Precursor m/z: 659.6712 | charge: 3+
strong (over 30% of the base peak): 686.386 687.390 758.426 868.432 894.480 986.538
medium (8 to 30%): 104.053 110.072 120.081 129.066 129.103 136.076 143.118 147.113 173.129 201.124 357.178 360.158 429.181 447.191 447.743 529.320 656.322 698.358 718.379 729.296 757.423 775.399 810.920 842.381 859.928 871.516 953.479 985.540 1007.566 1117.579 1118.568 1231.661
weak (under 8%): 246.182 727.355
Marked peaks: 147.113 is y1 +K | 246.182 is y2 +V | 698.358 is y6 | 894.480 is y8 +PV | 447.743 is y8++ | 1007.566 is y9 +I | 1231.661 is y11 +SH | 718.379 is y13++ +GF | 775.399 is y14++ +N | 810.920 is y15++ +A | 868.432 is y16++ +D | 953.479 is y18++ +GL | 129.066 is b2 +AG | 357.178 is b4 +LD | 129.103 is y1-H2O | 104.053 is M immonium | 110.072 is H immonium | 120.081 is F immonium | 136.076 is Y immonium
Best match: AGLDANGFSHIPVMSYAVK (0.99)
Formula: C89H137N23O26S | Monoisotopic mass: 1975.9826 Da | Explained intensity: 46% | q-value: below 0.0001 | Species: Nitratidesulfovibrio vulgaris | Measured neutral mass: 1975.992 Da
Probable co-eluting peptide: SLMDLAPETALR, 2+, precursor 658.85. Ions: 201.124 is b2 | 447.191 is b4 | 686.386 is y6 | 757.423 is y7 | 985.540 is y9

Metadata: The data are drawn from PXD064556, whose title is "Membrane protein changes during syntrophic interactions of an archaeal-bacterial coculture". Species in the dataset: Nitratidesulfovibrio vulgaris str. Hildenborough and Methanococcus maripaludis S2. Recorded for this sample: material: whole cells; medium: CCMA medium, anaerobic, 37 °C; time: stationary phase. Digestion protease: trypsin. The fragmentation method was HCD, and the measurements were made on Orbitrap Exploris 480.